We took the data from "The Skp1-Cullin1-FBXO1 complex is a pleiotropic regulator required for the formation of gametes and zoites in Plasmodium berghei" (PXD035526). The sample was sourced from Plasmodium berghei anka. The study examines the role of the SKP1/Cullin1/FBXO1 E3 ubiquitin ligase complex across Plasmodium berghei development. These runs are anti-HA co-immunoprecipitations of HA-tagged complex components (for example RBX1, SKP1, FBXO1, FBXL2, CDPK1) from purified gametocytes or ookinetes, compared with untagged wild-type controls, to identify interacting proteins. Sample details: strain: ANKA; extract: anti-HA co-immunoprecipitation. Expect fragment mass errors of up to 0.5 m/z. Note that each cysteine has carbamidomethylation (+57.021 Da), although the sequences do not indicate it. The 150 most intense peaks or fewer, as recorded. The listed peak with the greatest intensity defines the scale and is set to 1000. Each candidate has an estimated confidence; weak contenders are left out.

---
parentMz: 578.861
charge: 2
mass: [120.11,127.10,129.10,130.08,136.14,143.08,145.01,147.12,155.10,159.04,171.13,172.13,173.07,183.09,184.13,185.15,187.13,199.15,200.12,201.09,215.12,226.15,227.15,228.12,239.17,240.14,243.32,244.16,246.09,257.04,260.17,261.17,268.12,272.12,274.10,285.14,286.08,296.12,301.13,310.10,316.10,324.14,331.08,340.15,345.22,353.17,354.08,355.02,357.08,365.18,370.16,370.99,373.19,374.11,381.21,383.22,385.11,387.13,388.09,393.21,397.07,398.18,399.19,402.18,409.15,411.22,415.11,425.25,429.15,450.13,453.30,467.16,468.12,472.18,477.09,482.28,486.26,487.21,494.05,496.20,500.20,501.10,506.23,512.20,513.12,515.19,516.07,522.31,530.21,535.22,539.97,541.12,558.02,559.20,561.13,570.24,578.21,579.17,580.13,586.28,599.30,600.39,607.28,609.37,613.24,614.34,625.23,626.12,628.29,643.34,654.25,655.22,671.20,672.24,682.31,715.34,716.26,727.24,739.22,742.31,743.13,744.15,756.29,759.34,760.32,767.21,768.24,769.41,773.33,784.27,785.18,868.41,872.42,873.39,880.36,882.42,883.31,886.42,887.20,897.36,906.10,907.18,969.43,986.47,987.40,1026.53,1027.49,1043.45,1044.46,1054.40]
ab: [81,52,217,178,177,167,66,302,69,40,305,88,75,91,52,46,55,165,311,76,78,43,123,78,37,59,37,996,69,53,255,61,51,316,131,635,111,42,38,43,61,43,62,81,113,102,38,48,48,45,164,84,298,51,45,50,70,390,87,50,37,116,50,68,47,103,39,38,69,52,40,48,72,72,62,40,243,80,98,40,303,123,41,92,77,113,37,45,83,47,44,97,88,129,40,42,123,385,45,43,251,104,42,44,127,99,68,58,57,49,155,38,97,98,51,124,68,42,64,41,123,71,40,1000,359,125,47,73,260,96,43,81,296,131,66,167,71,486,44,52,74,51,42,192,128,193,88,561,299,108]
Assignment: LGNICLLLLK
Estimated confidence: secure
PTMs: only the fixed ones; Elemental formula: C53H97N13O13S; Monoisotopic mass: 1155.7050 Da; Intensity explained: 40%; Residues the ladder does not order: none
Marked peaks: 129.10 y1-H2O, 143.08 a2, 147.12 y1, 171.13 b2, 257.04 a3, 260.17 y2, 268.12 b3-NH3, 285.14 b3, 370.16 a4, 373.19 y3, 374.11 y3 isotope, 381.21 b4-NH3, 398.18 b4, 486.26 y4, 487.21 y4 isotope, 530.21 a5, 541.12 b5-NH3, 599.30 y5, 600.39 y5 isotope, 654.25 b6-NH3, 655.22 b6-NH3 isotope, 671.20 b6, 759.34 y6, 760.32 y6 isotope, 784.27 b7, 785.18 b7 isotope, 872.42 y7, 873.39 y7 isotope, 880.36 b8-NH3, 897.36 b8, 986.47 y8, 987.40 y8 isotope, 1026.53 y9-NH3, 1027.49 y9-NH3 isotope, 1043.45 y9, 1044.46 y9 isotope